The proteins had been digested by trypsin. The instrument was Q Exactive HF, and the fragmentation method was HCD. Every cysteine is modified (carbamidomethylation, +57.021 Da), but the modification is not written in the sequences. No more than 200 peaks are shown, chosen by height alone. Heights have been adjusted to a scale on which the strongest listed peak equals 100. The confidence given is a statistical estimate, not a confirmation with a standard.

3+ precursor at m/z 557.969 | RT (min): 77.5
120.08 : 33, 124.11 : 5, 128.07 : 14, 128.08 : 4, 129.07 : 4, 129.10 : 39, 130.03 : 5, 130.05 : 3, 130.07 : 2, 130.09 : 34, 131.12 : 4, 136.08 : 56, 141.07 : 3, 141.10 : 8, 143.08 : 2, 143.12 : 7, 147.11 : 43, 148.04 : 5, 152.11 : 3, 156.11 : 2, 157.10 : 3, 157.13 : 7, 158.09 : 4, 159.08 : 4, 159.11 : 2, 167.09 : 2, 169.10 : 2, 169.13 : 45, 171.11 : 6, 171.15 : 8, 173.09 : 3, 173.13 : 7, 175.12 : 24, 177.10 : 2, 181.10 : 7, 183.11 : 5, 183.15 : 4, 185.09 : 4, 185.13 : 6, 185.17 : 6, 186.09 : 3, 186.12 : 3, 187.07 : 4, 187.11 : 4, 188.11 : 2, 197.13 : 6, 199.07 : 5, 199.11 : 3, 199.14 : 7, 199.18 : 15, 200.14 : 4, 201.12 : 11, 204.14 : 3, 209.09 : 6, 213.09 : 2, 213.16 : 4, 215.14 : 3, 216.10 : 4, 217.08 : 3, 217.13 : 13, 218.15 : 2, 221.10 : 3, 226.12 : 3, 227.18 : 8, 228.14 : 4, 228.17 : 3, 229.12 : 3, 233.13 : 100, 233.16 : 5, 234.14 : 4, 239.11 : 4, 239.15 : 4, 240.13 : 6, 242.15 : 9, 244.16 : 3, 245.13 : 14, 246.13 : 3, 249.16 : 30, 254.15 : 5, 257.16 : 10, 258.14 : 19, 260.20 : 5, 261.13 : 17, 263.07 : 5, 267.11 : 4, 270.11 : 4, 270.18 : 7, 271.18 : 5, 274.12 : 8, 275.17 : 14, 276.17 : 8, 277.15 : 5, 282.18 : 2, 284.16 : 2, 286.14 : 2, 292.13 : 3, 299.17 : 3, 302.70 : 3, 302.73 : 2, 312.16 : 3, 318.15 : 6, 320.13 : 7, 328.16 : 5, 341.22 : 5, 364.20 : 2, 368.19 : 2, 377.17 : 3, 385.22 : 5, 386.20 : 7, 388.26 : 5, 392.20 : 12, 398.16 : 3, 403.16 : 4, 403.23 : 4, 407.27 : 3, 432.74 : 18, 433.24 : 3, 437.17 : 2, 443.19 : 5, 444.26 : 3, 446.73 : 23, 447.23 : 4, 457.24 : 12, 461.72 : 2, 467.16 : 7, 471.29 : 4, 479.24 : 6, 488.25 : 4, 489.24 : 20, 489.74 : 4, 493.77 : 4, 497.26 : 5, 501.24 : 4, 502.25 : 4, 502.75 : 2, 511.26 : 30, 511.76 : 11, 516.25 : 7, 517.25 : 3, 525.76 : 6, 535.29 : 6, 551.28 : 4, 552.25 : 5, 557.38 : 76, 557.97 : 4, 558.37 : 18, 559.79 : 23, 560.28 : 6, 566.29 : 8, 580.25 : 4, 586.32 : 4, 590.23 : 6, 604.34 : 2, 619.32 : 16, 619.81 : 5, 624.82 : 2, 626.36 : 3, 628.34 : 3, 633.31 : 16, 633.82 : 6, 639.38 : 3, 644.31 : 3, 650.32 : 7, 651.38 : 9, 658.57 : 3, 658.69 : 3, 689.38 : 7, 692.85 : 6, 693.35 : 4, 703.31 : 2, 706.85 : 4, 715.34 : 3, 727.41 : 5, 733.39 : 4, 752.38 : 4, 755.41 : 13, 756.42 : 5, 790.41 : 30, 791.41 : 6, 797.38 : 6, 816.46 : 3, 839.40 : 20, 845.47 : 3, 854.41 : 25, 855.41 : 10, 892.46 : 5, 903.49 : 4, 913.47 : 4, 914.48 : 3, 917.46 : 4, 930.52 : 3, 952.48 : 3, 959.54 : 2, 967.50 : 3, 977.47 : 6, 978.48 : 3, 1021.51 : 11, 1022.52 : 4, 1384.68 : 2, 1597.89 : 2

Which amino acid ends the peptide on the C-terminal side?
Lysine (K)

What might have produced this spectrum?
VLREQEHEPFFIK (prob. 99%)

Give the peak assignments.
ion	m/z
Imm-F	120.08
y1-H2O	129.10
y1-NH3	130.09
y1	147.11
a2	185.17
y3++	204.14
b2	213.16
y2	260.20
int(PFF)	392.20
y3	407.27
b7++	446.73
b7++ M+1	447.23
b8-H2O++	502.25
b8-H2O++ M+1	502.75
b8++	511.26
b8++ M+1	511.76
b9-NH3++	551.28
prec+++	557.97
b9++	559.79
b5	626.36
b10++	633.31
b10++ M+1	633.82
y5	651.38
b11++	706.85
a6	727.41
b6	755.41
b6 M+1	756.42
b7	892.46
b8	1021.51
b8 M+1	1022.52
Probable co-eluting peptide: M(ox)IGFDM(ox)IQK/2 at m/z 557.77, with b2 261.13, y2 275.17, b3 318.15, y3 388.26, b5 580.25, y5 650.32, y6 797.38, y7 854.41, y8 967.50